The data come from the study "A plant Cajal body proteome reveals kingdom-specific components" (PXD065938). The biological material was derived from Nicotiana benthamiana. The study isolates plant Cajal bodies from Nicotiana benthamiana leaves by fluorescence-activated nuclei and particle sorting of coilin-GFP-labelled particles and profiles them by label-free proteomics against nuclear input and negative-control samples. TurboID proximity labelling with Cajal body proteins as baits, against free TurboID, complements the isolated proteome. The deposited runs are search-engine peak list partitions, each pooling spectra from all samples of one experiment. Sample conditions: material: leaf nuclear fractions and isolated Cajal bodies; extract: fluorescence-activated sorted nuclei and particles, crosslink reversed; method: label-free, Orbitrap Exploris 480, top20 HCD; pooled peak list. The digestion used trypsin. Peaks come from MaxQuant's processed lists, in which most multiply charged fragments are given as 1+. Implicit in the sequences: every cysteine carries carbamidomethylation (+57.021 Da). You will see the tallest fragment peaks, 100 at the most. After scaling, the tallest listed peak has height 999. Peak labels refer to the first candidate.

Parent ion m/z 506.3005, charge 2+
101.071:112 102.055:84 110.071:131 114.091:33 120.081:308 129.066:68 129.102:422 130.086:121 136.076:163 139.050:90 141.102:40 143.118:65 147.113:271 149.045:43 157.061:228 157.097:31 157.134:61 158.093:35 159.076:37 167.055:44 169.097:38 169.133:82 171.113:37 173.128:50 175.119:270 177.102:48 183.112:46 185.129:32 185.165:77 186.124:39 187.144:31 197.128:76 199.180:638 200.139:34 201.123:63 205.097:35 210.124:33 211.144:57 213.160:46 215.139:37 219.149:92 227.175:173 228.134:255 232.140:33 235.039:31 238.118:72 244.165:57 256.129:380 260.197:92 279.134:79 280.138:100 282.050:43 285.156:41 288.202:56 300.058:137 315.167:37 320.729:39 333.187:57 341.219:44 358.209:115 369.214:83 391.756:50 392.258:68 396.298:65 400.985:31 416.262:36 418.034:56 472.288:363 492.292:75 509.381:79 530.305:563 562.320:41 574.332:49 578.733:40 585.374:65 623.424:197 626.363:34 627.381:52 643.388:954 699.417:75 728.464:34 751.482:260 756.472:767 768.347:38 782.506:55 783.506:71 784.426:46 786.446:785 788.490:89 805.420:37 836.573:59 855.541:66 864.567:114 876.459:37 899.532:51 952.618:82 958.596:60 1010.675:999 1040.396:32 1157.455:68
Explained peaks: immonium Q = 101.071, y1-H2O = 129.102, y1-NH3 = 130.086, y1 = 147.113, a2 = 185.165, b2 = 213.160, y2 = 244.165, b3 = 341.219
Putative peptide: IVQSSRPPK
Confidence in the match: 0.85
Mods: none
Molecular formula: C44H78N14O13
Monoisotopic mass: 1010.5873 Da
Mass error: -0.8 ppm
Intensity explained: 9%
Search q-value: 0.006